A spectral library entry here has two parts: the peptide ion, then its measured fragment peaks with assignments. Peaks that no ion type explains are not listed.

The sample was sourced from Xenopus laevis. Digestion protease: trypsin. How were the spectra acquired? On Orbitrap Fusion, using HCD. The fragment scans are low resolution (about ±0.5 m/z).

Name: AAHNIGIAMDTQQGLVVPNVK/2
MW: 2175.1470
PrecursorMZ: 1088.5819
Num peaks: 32
129.2 16 y1-H2O+
246.3 8 y2+
280.2 37 b3+
360.2 7 y3+
394.2 36 b4+
395.2 7 b4+ 13C
440.2 7 y4-NH3+
457.2 100 y4+
458.3 22 y4+ 13C
479.2 14 a5+
507.2 38 b5+
508.2 13 b5+ 13C
556.2 22 y5+
564.4 13 b6+
649.3 8 a7+ or y12++
655.4 8 y6+
677.3 19 b7+
678.3 11 b7+ 13C
748.4 13 b8+
749.4 7 b8+ 13C
825.5 8 y8+
994.5 11 b10+
1015.5 11 b20++
1079.6 16 p-H2O++
1223.7 10 b12+
1428.7 12 y13+
1499.8 12 y14+
1620.9 13 b16+
1621.7 7 b16+ 13C
1669.8 18 y16+
1670.9 20 y16+ 13C
1719.9 7 b17+
Conf.: 0.99

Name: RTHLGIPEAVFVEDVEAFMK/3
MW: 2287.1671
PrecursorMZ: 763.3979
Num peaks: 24
120.2 27 immonium F
129.1 67 a1+ or y1-H2O+
147.0 39 y1+
359.0 30 b10+++
452.7 67 b8++
488.2 89 b9++
496.3 22 y4+
537.9 53 b10++
611.3 36 b11++
678.4 86 b6+
679.4 35 b6+ 13C
806.4 24 y14++
839.3 37 y7+
904.3 28 b8+
957.5 100 b9-H2O+
968.4 54 y8+
969.4 35 y8+ 13C
975.6 47 b9+
1067.6 36 y9+
1068.5 27 y9+ 13C
1071.5 28 b19++
1074.6 27 b10+
1214.5 27 y10+
1215.5 21 y10+ 13C
Conf.: 0.99